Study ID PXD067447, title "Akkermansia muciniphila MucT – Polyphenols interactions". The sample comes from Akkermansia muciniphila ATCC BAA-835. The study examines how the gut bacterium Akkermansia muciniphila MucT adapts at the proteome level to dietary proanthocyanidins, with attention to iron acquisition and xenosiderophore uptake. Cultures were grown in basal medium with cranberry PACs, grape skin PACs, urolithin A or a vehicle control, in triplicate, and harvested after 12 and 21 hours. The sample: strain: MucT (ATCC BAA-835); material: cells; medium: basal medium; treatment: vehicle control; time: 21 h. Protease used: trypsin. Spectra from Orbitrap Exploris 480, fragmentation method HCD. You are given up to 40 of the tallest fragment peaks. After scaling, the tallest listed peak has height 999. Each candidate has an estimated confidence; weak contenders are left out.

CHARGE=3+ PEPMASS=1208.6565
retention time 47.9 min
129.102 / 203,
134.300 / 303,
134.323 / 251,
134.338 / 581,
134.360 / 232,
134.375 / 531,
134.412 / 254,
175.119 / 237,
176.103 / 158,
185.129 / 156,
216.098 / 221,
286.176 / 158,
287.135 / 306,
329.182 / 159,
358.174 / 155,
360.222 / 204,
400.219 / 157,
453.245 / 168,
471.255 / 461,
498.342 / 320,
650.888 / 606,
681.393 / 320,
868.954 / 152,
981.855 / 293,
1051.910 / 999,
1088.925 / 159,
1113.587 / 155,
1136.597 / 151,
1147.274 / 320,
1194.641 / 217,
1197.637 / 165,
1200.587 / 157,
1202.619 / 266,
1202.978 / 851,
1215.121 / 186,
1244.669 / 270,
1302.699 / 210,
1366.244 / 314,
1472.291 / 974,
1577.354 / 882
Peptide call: ALTGQPLPDKDLNKSLETVMGDFAIVSREPIIR
Reliability: probable
Matched intensity: 50%
Bond coverage: 9 of 32
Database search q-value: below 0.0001
Taxon: Akkermansia muciniphila
Precursor neutral mass: 3622.948 Da
Order not shown by the fragments: A1-L2, G4-Q5, P6-L7, P8-D9, K10-D11, L12-D22, F23-E29, P30-I32
Matched peaks:
175.119,y_1
185.129,b_2
286.176,b_3
287.135,int. TGQ
400.219,int. LTGQ
453.245,b_5-H2O
471.255,b_5
498.342,y_4
650.888,y_11++
681.393,b_7
1136.597,b_11
1147.274,y_31+++
1202.978,p-NH3+++
1366.244,y_24++
1472.291,y_26++
1577.354,y_28++